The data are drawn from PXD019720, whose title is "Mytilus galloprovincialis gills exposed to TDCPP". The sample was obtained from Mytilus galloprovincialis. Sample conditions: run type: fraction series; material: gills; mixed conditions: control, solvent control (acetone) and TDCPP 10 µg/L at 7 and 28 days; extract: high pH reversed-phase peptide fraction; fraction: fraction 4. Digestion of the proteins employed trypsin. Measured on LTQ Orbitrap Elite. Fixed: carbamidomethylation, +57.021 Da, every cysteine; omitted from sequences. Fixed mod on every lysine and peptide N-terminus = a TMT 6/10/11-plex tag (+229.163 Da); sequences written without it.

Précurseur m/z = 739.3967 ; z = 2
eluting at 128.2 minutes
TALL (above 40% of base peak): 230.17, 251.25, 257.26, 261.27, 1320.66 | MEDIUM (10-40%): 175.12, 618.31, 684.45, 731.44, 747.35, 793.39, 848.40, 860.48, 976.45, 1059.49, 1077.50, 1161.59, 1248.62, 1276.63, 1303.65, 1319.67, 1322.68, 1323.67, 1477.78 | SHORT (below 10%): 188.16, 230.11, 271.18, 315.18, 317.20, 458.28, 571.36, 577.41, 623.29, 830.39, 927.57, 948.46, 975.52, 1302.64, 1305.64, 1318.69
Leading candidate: SWDETQTLLR
Probability correct: 99%
Could also be: n/a
Mods: only the fixed ones; Formula: C62[13C]4H105N16[15N]O21; Monoisotopic mass: 1476.7775 Da; Taxon: Mytilus galloprovincialis; Precursor neutral mass: 1476.779 Da; Residues the ladder does not order: none
Ions assigned: 230.17: whole tag, 175.12: y1, 860.48: y7, 618.31: b3, 747.35: b4, 1161.59: y9, 976.45: b6, 731.44: y6, 848.40: b5, 1077.50: b7, 1059.49: b7-H2O, 1477.78: precursor, 317.20: b1, 948.46: a6, 271.18: y2-NH3, 975.52: y8, 830.39: b5-H2O